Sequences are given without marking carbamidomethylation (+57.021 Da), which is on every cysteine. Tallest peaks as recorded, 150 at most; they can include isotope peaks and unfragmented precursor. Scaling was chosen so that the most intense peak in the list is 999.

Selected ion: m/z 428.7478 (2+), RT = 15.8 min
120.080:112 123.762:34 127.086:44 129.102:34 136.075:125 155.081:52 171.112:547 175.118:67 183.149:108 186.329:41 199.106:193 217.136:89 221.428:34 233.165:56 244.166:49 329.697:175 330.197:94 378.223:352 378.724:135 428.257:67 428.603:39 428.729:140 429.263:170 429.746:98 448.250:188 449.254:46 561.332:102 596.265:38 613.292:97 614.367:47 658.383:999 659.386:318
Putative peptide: TPPIATTR
Est. probability: 99%
Molecular formula: C37H65N11O12
Precursor error: -0.4 ppm
Matched intensity: 69%
Protein match: Uncharacterized protein F10E9.3 (F10E9.3, P34397)
Location: 138-145
Protein's organism: Caenorhabditis elegans
Matched peaks: y6 (658.38) | a2 (171.11) | y7++ (378.22) | y6 isotope (659.39) | b2 (199.11) | y4 (448.25) | y6++ (329.70) | y7++ isotope (378.72) | y5 (561.33) | y6++ isotope (330.20) | y1 (175.12) | y4 isotope (449.25)

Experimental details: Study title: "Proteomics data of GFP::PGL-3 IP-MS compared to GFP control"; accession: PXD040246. The origin of the sample is Caenorhabditis elegans. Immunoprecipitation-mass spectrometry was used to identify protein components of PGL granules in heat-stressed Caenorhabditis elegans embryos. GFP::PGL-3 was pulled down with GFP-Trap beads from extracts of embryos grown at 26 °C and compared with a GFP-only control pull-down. Conditions of this sample: material: embryos; treatment: heat stress (26 °C); extract: GFP-Trap immunoprecipitation. The protein sample was treated with trypsin for digestion. Spectra from Orbitrap Exploris 480, fragmentation method HCD.